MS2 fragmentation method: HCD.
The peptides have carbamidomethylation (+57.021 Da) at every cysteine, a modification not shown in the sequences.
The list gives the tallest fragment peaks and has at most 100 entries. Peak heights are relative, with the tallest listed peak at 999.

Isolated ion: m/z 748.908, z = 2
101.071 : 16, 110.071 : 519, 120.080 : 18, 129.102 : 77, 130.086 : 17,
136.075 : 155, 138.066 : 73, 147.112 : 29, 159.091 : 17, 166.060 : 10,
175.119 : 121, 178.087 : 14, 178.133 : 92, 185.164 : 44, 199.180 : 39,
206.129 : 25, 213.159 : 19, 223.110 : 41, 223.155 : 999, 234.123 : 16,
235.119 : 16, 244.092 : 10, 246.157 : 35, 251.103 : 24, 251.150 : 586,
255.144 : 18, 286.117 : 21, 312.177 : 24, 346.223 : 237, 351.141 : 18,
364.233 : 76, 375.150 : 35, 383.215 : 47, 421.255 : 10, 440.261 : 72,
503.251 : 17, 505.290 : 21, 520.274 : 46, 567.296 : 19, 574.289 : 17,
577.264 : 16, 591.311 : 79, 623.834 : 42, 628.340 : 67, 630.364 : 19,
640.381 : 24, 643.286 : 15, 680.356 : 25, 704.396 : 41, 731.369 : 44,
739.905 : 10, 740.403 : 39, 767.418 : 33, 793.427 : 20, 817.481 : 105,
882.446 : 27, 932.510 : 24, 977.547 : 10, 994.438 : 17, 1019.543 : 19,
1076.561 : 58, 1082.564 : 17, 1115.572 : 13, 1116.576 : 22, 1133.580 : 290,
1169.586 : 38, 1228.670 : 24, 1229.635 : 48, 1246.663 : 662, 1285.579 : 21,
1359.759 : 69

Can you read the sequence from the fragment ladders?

Neutral mass 1495.801 Da (precursor m/z 748.908, 2+).

y ladder, starting at 19.018 for water plus a proton, read from the C-terminus:
y1 175.119: +156.101 = R
y2 246.157: +71.038 = A
y3 383.215: +137.058 = H
y4 520.274: +137.059 = H
y5 591.311: +71.037 = A
y6 704.396: +113.085 = L/I
y7 817.481: +113.085 = L/I
y8 932.510: +115.029 = D
y9 1019.543: +87.033 = S
y10 1076.561: +57.018 = G
y11 1133.580: +57.019 = G
y12 1246.663: +113.083 = L/I
y13 1359.759: +113.096 = L/I
Delta mass, final y ion to intact peptide (MH+): 137.05 = H

Reading the b ions from the N-terminus, with a proton (1.007) as the start:
b2 251.150: +250.143 = a gap that may be H + L/I (this step gives no order)
b3 364.233: +113.083 = L/I
b4 421.255: +57.022 = G
b? 793.427: +372.172 = tentatively W + W
b? 977.547: +184.120 = a gap that may be A + L/I (this step gives no order)

Match: HIIGGSDLIAHHAR, calculated mass 1495.801 Da. Telling L from I takes more than these masses.

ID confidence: very strong, 99%
Annotation: 110.071 -> imm(H); 175.119 -> y1+; 223.155 -> a2+; 246.157 -> y2+; 251.150 -> b2+; 346.223 -> b3-H2O+; 364.233 -> b3+; 383.215 -> y3+; 421.255 -> b4+; 503.251 -> y4-NH3+; 520.274 -> y4+; 567.296 -> y11++; 574.289 -> y5-NH3+; 591.311 -> y5+; 623.834 -> y12++; 704.396 -> y6+; 739.905 -> p-H2O++; 740.403 -> p-NH3++; 793.427 -> b8+; 817.481 -> y7+; 932.510 -> y8+; 977.547 -> b10+; 1019.543 -> y9+; 1076.561 -> y10+; 1115.572 -> y11-H2O+; 1133.580 -> y11+; 1228.670 -> y12-H2O+; 1229.635 -> y12-NH3+; 1246.663 -> y12+; 1359.759 -> y13+